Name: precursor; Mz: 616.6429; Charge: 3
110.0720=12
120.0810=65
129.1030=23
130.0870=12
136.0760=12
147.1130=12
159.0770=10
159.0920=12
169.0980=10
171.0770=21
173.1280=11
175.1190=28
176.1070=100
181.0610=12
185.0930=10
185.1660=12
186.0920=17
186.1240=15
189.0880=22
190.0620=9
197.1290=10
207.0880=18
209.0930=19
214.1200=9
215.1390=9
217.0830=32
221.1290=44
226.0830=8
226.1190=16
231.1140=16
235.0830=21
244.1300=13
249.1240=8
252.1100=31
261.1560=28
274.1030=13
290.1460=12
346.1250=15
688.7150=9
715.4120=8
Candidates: {"FTTGDFNHNVLQNVNK": "90%"}
Elemental formula: C81H122N24O26
Calculated mass: 1846.8962 Da
Explained intensity: 33%
Backbone bonds with an ion: 4 of 15
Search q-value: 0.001
From protein: V-type H+-transporting ATPase subunit D (MGAL_10B004652, A0A8B6DJN4)
Protein positions: 74-89
Order taken from the database: F1-T2, T3-V10, L11-V14
Identified fragments:
110.0720	imm H
120.0810	imm F
129.1030	y1-18
130.0870	y1-17
147.1130	y1
221.1290	a2
231.1140	b2-18
244.1300	y2-17
249.1240	b2
261.1560	y2
274.1030	int. TGD
715.4120	y6

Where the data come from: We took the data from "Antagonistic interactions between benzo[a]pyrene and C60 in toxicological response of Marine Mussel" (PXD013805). The origin of the sample is Mytilus galloprovincialis. Sample details: material: digestive gland. Digestion: trypsin. The mass spectrometer used for acquisition was LTQ Orbitrap Velos.